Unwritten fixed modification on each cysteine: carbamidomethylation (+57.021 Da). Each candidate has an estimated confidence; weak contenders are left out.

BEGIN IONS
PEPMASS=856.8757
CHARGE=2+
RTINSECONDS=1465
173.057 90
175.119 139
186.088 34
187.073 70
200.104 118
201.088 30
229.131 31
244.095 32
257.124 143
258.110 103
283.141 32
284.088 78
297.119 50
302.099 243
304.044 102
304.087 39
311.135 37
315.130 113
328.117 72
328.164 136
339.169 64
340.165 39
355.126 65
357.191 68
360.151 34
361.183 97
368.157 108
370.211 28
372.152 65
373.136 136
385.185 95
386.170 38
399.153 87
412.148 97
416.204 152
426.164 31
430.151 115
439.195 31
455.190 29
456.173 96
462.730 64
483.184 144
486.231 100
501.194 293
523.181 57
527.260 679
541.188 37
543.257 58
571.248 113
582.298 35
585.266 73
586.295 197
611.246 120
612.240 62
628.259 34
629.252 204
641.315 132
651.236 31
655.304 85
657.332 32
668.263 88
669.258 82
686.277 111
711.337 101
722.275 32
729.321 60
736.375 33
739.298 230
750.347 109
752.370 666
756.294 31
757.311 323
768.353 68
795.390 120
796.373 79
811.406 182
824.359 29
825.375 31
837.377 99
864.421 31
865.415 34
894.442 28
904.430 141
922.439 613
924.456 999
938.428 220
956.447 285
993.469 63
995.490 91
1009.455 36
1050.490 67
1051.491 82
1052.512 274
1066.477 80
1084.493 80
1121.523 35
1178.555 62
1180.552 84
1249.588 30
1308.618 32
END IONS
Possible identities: none found
Observed mass: 1711.737 Da

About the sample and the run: The sample was taken from Mus musculus. Conditions of this sample: strain: C57BL/6J; genotype: wild type; material: peritoneum; site: original labeled patch; treatment: surface matrix labeling with NHS-biotin and distant injury; time: 24 hours post injury; extract: streptavidin pulldown of biotin-labeled matrix. Digestion: trypsin. Acquired on Q Exactive HF with HCD.